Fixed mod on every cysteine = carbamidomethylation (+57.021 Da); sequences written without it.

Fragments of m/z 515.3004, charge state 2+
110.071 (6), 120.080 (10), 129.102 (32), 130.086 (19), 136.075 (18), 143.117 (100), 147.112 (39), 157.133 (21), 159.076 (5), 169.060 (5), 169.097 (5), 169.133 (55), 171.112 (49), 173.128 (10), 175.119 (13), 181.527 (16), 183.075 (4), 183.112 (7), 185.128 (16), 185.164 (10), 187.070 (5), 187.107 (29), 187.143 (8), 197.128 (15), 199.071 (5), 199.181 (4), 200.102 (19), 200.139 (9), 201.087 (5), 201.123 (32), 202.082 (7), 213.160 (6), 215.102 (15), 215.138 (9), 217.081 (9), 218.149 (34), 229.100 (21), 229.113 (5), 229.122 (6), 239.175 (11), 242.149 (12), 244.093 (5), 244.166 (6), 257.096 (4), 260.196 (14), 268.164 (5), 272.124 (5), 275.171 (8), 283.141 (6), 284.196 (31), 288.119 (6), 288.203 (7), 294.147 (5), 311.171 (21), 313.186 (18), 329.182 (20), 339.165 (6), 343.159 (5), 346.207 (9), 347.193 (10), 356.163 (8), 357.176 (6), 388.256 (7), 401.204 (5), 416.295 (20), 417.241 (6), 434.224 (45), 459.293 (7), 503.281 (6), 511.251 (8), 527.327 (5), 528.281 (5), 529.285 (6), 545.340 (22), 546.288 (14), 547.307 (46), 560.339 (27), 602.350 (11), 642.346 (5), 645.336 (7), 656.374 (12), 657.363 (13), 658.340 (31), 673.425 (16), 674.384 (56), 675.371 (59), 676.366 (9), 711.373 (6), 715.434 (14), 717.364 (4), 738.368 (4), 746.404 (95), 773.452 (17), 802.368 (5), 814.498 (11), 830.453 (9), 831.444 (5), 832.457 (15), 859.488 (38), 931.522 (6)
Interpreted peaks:
* 147.11 = y1+ +K
* 218.15 = y2+ +A
* 347.19 = y3+ +E
* 434.22 = y4+ +S
* 547.31 = y5+ +L
* 675.37 = y6+ +Q
* 746.40 = y7+ +A
* 859.49 = y8+ +L
* 171.11 = b2+ +GL
* 284.20 = b3+ +L
* 129.10 = y1-H2O+
* 130.09 = y1-NH3+
* 200.14 = y2-H2O+
* 201.12 = y2-NH3+
* 329.18 = y3-H2O+
* 657.36 = y6-H2O+
* 658.34 = y6-NH3+
* 143.12 = a2+
* 157.13 = int(LA-CO)
* 183.08 = int(EA-H2O)
* 185.13 = int(LA)
* 199.07 = int(SE-H2O)
* 200.10 = int(AQ)
* 201.09 = int(EA)
* 217.08 = int(SE)
* 242.15 = int(QL)
* 288.12 = int(SEA)
* 313.19 = int(LAQ)
* 401.20 = int(LSEA)
Sequence: GLLAQLSEAK (prob. 0.99)
Formula: C45H80N12O15; Calculated monoisotopic mass: 1028.5866 Da; Mass error: -0.4 ppm; Explained intensity: 52%; Species: Mus musculus; Residues the ladder does not order: G1-L2

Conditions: The sample was obtained from Mus musculus. The sample: material: liver extracellular matrix scaffold; genotype: wild type (Mfap2+/+ littermate); treatment: carbon tetrachloride (CCl4) injection; time: 8 weeks of CCl4; extract: decellularized insoluble matrix, in-solution digest. The peptides come from proteins digested with trypsin. Which instrument and fragmentation? LTQ Orbitrap Elite and HCD.